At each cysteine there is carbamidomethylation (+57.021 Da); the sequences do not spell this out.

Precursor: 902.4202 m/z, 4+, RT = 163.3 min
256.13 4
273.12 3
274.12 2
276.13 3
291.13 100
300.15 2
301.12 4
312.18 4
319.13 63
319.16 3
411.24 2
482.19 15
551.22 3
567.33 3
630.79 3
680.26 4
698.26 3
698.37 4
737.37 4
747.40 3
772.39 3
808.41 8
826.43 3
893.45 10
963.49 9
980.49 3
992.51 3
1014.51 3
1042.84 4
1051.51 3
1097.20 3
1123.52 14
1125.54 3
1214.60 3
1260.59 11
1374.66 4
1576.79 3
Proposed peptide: [Delta:H(2)C(2)]-EYYSEADASHCIQQILEAVLHCHQMGVVHR [about even, 40%]
Measured neutral mass: 3605.652 Da
Labelled peaks:
| m/z | ion |
|---|---|
| 274.12 | internal-CI |
| 291.13 | a2 |
| 300.15 | internal-EAV |
| 301.12 | b2-H2O |
| 312.18 | y2 |
| 319.13 | b2 |
| 411.24 | y3 |
| 482.19 | b3 |
| 551.22 | b4-H2O |
| 567.33 | y5 |
| 630.79 | y10++ |
| 680.26 | b5-H2O |
| 698.26 | b5 |
| 698.37 | y6 |
| 772.39 | y13++ |
| 826.43 | y7 |
| 893.45 | y15++ |
| 963.49 | y8 |
| 1123.52 | y9 |
| 1214.60 | y20++ |
| 1260.59 | y10 |

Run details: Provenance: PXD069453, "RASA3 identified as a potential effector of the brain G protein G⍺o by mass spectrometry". The biological material was derived from Mus musculus. The sample: material: whole brain lysate immunoprecipitate; treatment: anti-Gαo IP, GDP; dose: 100 µM nucleotide; extract: gel plug in-gel tryptic digest. Proteolysis: trypsin. Instrument of acquisition: Q Exactive Plus.